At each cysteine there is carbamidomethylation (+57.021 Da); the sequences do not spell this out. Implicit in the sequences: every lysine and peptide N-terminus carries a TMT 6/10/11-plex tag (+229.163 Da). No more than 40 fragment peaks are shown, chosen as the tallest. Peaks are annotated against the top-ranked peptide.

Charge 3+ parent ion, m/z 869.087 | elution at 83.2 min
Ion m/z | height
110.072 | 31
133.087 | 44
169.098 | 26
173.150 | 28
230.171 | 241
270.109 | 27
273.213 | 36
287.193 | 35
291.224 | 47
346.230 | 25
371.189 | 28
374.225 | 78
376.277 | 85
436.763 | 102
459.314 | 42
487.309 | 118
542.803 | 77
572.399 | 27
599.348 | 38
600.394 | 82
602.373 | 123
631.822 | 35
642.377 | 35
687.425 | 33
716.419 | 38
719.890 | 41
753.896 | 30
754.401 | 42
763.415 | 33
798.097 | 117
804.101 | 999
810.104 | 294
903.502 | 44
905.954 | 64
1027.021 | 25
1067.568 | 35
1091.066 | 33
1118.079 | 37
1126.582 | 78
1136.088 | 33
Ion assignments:
376.277	y1 +K
602.373	y3 +PE
716.419	y4 +N
436.763	y5²⁺ +R
542.803	y7²⁺ +PD
599.348	y8²⁺ +L
287.193	b1 +G
374.225	b2 +S
487.309	b3 +L
600.394	b4 +I
687.425	b5 +S
903.502	b7 +TD
1067.568	y7-NH3
346.230	a2
459.314	a3
572.399	a4
230.171	intact tag
Interpretation: GSLISTDS[Phospho]GNS[Phospho]LPDRNPEK
Probability: 90%
PTMs: phosphorylation on S8 and phosphorylation on S11
Elemental formula: C97[13C]8H177N27[15N]2O43P2
Share of listed intensity explained: 36%
Backbone bonds with an ion: 12 of 18
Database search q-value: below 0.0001
Measured neutral mass: 2604.239 Da

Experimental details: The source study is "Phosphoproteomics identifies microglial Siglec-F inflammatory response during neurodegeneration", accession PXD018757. In terms of species, the sample is from Mus musculus. The sample: method: TMT labelled, phosphopeptide enrichment, LC-MS/MS. For digestion, trypsin was used. Peptides were fragmented with HCD.